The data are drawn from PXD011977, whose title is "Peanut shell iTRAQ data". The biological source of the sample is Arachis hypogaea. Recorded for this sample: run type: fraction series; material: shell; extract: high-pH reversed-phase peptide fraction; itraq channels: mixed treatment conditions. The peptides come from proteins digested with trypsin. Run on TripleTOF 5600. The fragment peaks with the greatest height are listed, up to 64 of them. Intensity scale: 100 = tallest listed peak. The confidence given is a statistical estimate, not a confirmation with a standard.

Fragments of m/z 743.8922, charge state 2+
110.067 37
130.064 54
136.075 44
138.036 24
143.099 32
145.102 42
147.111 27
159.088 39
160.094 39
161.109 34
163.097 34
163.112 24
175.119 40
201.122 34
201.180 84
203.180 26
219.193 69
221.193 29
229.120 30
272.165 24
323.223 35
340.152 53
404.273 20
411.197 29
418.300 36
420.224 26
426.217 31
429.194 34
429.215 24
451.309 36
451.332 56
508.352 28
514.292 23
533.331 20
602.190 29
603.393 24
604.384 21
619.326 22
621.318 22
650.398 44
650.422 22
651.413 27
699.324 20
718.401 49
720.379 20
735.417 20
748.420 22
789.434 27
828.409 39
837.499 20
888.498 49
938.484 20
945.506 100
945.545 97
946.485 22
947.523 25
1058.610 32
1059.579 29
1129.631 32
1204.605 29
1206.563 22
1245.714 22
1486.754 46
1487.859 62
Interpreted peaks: 175.12 is y1, 201.12 is a2, 229.12 is b2, 340.15 is b3-H2O, 411.20 is b4-H2O, 420.22 is y4, 429.19 is b4, 619.33 is y6, 621.32 is y13-NH3 2+, 718.40 is y7, 888.50 is y9, 945.51 is y10, 1058.61 is y11, 1129.63 is y12
Call: EVEAIGGIVQASASR - 99%
Formula: C62H107N19O23 | Calculated monoisotopic mass: 1485.7787 Da | Precursor mass error: -6.0 ppm | Explained intensity: 25% | Taxon: Arachis hypogaea | Residues the ladder does not order: E1-V2, G7-I8, Q10-A11, S12-S14